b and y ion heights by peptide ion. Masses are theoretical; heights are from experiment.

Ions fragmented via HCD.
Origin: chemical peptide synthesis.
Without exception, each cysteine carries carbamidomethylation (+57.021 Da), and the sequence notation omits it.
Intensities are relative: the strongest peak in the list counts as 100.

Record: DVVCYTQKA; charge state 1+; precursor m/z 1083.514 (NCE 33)
#1 m/z 314.171 intensiteit 100 "b3"
#2 m/z 215.103 intensiteit 98 "b2"
#3 m/z 474.202 intensiteit 73 "b4"
#4 m/z 447.256 intensiteit 62 "y4"
#5 m/z 218.150 intensiteit 58 "y2"
#6 m/z 770.350 intensiteit 37 "y6"
#7 m/z 610.320 intensiteit 33 "y5"
#8 m/z 346.208 intensiteit 23 "y3"
#9 m/z 637.265 intensiteit 21 "b5"
#10 m/z 738.313 intensiteit 20 "b6"
#11 m/z 869.419 intensiteit 14 "y7"
#12 m/z 968.487 intensiteit 4 "y8"
#13 m/z 866.371 intensiteit 4 "b7"
#14 m/z 994.466 intensiteit 2 "b8"

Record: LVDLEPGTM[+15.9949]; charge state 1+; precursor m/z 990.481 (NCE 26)
#1 m/z 421.175 intensiteit 100 "y4"
#2 m/z 570.313 intensiteit 4 "b5"
#3 m/z 550.218 intensiteit 3 "y5"
#4 m/z 825.435 intensiteit 3 "b8"
#5 m/z 328.187 intensiteit 2 "b3"
#6 m/z 324.122 intensiteit 2 "y3"
#7 m/z 441.271 intensiteit 2 "b4"
#8 m/z 267.101 intensiteit 1 "y2"
#9 m/z 166.053 intensiteit 1 "y1"
#10 m/z 667.366 intensiteit 1 "b6"
#11 m/z 724.388 intensiteit 1 "b7"
#12 m/z 663.302 intensiteit 1 "y6"
#13 m/z 778.329 intensiteit 1 "y7"
#14 m/z 213.160 intensiteit 1 "b2"

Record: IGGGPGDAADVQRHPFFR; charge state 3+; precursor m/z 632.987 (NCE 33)
#1 m/z 892.435 intensiteit 100 "y17(2+)"
#2 m/z 672.352 intensiteit 35 "y11(2+)"
#3 m/z 863.924 intensiteit 29 "y16(2+)"
#4 m/z 806.903 intensiteit 27 "y14(2+)"
#5 m/z 758.376 intensiteit 24 "y13(2+)"
#6 m/z 543.801 intensiteit 18 "y8(2+)"
#7 m/z 729.865 intensiteit 13 "y12(2+)"
#8 m/z 835.413 intensiteit 10 "y15(2+)"
#9 m/z 636.833 intensiteit 8 "y10(2+)"
#10 m/z 171.113 intensiteit 7 "b2"
#11 m/z 566.309 intensiteit 6 "y4"
#12 m/z 175.119 intensiteit 5 "y1"
#13 m/z 666.326 intensiteit 5 "b14(2+)"
#14 m/z 228.134 intensiteit 4 "b3"
#15 m/z 601.315 intensiteit 4 "y9(2+)"
#16 m/z 703.367 intensiteit 3 "y5"
#17 m/z 285.156 intensiteit 1 "b4"
#18 m/z 283.658 intensiteit 1 "y4(2+)"

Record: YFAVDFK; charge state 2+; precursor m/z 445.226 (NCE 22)
#1 m/z 579.314 intensiteit 100 "y5"
#2 m/z 311.139 intensiteit 44 "b2"
#3 m/z 294.181 intensiteit 39 "y2"
#4 m/z 726.382 intensiteit 25 "y6"
#5 m/z 508.277 intensiteit 11 "y4"
#6 m/z 382.176 intensiteit 9 "b3"
#7 m/z 409.208 intensiteit 7 "y3"
#8 m/z 596.271 intensiteit 4 "b5"
#9 m/z 147.113 intensiteit 3 "y1"
#10 m/z 363.695 intensiteit 3 "y6(2+)"
#11 m/z 481.245 intensiteit 1 "b4"
#12 m/z 290.160 intensiteit 1 "y5(2+)"
#13 m/z 254.642 intensiteit 1 "y4(2+)"
#14 m/z 743.340 intensiteit 1 "b6"

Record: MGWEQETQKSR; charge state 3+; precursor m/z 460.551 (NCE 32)
#1 m/z 624.802 intensiteit 100 "y10(2+)"
#2 m/z 503.252 intensiteit 54 "y8(2+)"
#3 m/z 619.352 intensiteit 53 "y5"
#4 m/z 748.395 intensiteit 49 "y6"
#5 m/z 876.453 intensiteit 48 "y7"
#6 m/z 1005.496 intensiteit 42 "y8"
#7 m/z 262.151 intensiteit 36 "y2"
#8 m/z 390.246 intensiteit 32 "y3"
#9 m/z 596.291 intensiteit 27 "y9(2+)"
#10 m/z 518.305 intensiteit 26 "y4"
#11 m/z 175.119 intensiteit 24 "y1"
#12 m/z 438.730 intensiteit 24 "y7(2+)"
#13 m/z 189.069 intensiteit 22 "b2"
#14 m/z 310.180 intensiteit 9 "y5(2+)"
#15 m/z 375.149 intensiteit 5 "b3"
#16 m/z 374.701 intensiteit 5 "y6(2+)"
#17 m/z 504.191 intensiteit 1 "b4"
#18 m/z 259.656 intensiteit 1 "y4(2+)"
#19 m/z 195.627 intensiteit 1 "y3(2+)"
#20 m/z 761.292 intensiteit 1 "b6"